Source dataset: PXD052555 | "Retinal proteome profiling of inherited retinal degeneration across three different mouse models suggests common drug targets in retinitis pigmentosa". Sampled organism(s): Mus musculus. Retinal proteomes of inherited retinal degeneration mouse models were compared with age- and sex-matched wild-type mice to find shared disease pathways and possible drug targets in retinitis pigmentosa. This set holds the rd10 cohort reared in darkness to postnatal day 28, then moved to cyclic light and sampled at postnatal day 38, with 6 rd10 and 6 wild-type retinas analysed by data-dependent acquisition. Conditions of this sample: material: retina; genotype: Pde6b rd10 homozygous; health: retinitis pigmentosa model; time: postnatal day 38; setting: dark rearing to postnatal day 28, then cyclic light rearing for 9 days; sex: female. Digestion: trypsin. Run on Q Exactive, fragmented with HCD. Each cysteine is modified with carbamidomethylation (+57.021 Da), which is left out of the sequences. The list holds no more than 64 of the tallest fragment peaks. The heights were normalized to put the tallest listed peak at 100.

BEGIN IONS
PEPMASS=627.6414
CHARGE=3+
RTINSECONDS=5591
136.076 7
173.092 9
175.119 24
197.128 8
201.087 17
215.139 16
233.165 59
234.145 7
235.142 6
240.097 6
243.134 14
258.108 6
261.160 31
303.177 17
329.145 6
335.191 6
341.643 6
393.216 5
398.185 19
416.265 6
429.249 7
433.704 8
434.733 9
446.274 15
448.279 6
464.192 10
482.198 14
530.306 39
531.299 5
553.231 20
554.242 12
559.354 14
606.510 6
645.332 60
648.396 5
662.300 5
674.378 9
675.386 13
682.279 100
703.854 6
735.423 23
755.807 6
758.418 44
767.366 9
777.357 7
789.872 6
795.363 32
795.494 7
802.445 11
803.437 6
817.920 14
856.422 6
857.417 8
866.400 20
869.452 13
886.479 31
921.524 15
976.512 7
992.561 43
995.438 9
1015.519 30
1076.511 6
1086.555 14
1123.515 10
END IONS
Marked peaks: 175.119: y1 +R, 303.177: y2 +Q, 416.265: y3 +L, 530.306: y4 +N, 645.332: y5 +D, 758.418: y6 +I, 886.479: y7 +Q, 1015.519: y8 +E, 1086.555: y9 +A, 482.198: b5, 553.231: b6 +A, 682.279: b7 +E, 341.643: b7 2+, 795.363: b8 +L, 398.185: b8 2+, 866.400: b9 +A, 433.704: b9 2+, 995.438: b10 +E, 1123.515: b11 +Q, 789.872: b15 2+, 869.452: y7-NH3, 434.733: y7-H2O 2+, 464.192: b5-H2O, 777.357: b8-H2O, 767.366: a8, 173.092: int. AE-CO, 201.087: int. AE, 215.139: int. EL-CO, 240.097: int. EQ-H2O, 243.134: int. EL, 258.108: int. EQ, 329.145: int. AEQ
Ranked matches:
  HADSAAELAEQIDNLQR | near certain, 99%
Modified residues: none; Precursor error: -0.0 ppm; Explained intensity: 62%; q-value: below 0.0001; Organism: Mus musculus; Measured neutral mass: 1879.902 Da; Stretches of unproven order: H1-A5